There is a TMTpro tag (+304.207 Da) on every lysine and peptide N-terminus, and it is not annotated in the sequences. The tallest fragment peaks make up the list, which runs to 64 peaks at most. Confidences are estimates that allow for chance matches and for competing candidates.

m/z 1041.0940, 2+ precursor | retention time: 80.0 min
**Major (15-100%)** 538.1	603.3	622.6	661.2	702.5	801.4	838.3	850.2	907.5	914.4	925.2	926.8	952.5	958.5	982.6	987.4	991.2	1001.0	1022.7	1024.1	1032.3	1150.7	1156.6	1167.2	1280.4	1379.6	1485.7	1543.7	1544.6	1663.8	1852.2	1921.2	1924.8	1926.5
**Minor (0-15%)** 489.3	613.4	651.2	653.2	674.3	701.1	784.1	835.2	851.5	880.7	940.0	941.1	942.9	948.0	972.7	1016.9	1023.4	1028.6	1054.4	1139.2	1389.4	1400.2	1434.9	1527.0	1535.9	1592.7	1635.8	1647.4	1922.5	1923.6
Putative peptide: IANVVINQSANDSK (confident)
Calculated mass: 2080.1774 Da
Precursor error: -1.9 ppm
Organism: Homo sapiens
Observed mass: 2080.173 Da
Peak identities: [(538.1, "y2"), (653.2, "y3"), (838.3, "y5"), (925.2, "y6"), (1167.2, "y8"), (1280.4, "y9"), (1379.6, "y10"), (1592.7, "y12"), (1663.8, "y13"), (489.3, "b2"), (603.3, "b3"), (702.5, "b4"), (801.4, "b5"), (914.4, "b6"), (1028.6, "b7"), (1156.6, "b8"), (1543.7, "b12"), (674.3, "a4"), (1032.3, "precursor-H2O++"), (1544.6, "b12 isotope")]

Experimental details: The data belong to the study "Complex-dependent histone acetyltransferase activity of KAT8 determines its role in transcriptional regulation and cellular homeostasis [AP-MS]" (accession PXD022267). In terms of species, the sample is from Homo sapiens. The sample: strain: THP-1; material: cells, anti-FLAG immunoprecipitate; treatment: anti-FLAG pull-down; mixed bait: parental, FLAG-KANSL2, FLAG-KANSL3, FLAG-KAT8. The proteins underwent trypsin digestion. Measured on Orbitrap Fusion Lumos (CID). Fragments were measured at unit resolution, so match them within 0.5 m/z.